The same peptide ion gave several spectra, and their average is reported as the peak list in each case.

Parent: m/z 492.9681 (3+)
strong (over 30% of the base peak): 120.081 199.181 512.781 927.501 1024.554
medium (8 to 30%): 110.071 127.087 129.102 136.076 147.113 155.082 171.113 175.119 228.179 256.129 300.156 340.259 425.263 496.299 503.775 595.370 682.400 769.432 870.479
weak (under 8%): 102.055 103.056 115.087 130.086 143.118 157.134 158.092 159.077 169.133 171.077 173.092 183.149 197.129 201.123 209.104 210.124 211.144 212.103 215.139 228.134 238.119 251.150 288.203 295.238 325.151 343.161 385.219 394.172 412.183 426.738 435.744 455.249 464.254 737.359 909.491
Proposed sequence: ILLIPGTSSVAHLR
Reliability: firm
Theoretical neutral mass: 1475.8824 Da
Protein's organism: Escherichia coli
Residues the ladder does not order: none
Peak annotations:
* 175.119 = y_1
* 288.203 = y_2
* 425.263 = y_3
* 496.299 = y_4
* 595.370 = y_5
* 682.400 = y_6
* 769.432 = y_7
* 385.219 = y_7++
* 870.479 = y_8
* 435.744 = y_8++
* 927.501 = y_9
* 464.254 = y_9++
* 1024.554 = y_10
* 512.781 = y_10++
* 340.259 = b_3
* 158.092 = y_1-NH3
* 426.738 = y_8-H2O++
* 909.491 = y_9-H2O
* 455.249 = y_9-H2O++
* 503.775 = y_10-H2O++
* 199.181 = a_2
* 127.087 = int(PG-CO)
* 143.118 = int(VA-CO)
* 155.082 = int(PG)
* 159.077 = int(GT)
* 171.113 = int(VA)
* 183.149 = int(IP-CO)
* 209.104 = int(AH)
* 211.144 = int(IP)
* 238.119 = int(PGT-H2O)
* 251.150 = int(HL)
* 256.129 = int(PGT)
* 343.161 = int(PGTS)
* 110.071 = imm H

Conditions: This sample is of Escherichia coli origin. Fragmented by HCD.